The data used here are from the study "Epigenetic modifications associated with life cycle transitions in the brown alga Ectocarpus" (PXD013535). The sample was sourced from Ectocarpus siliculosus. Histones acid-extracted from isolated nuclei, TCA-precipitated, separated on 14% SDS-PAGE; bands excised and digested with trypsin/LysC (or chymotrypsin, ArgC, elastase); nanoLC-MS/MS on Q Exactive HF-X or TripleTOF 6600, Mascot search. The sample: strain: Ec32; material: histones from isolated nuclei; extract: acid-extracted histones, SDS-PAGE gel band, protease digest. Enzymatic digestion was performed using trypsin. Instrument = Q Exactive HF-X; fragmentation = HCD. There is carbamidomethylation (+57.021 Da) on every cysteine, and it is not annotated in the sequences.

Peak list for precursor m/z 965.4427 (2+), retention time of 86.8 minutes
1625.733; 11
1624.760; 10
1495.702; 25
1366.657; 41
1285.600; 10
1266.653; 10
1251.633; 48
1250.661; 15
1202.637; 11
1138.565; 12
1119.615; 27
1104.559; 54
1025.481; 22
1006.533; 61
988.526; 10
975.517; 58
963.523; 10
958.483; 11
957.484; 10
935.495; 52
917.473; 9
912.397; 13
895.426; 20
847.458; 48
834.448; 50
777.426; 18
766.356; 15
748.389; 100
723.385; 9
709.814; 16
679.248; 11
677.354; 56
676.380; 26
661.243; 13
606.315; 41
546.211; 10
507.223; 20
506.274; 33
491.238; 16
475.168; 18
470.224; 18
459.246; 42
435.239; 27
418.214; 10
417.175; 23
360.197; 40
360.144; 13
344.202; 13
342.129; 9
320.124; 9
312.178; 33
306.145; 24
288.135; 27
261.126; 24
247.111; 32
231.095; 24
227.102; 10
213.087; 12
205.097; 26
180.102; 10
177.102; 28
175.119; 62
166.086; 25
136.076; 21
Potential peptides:
#1 GFTEEDFEQVAAFFHR, 0.99
Formula: C89H120N22O27
Precursor mass error: +0.8 ppm
Bond coverage: 14 of 15
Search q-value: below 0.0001
Measured neutral mass: 1928.871 Da
Order not fixed by the main ion series: G1-F2
Fragment matches:
mz,ion
175.119,y1
312.178,y2
459.246,y3
606.315,y4
677.354,y5
748.389,y6
847.458,y7
975.517,y8
1104.559,y9
1251.633,y10
1366.657,y11
1495.702,y12
205.097,b2
306.145,b3
958.483,y8-NH3
288.135,b3-H2O
417.175,b4-H2O
661.243,b6-H2O
177.102,a2
475.168,TEED internal
Probable co-eluting peptide: VM[Oxidation]LM[Oxidation]PEDKPETDLIMIATGTGIAPYR, 3+, precursor 965.48. Ions: b2 247.111, b3 360.197, y4 506.274, y6 676.380, y7 777.426, y8 834.448, y9 935.495, y10 1006.533, y11 1119.615, y12 1250.661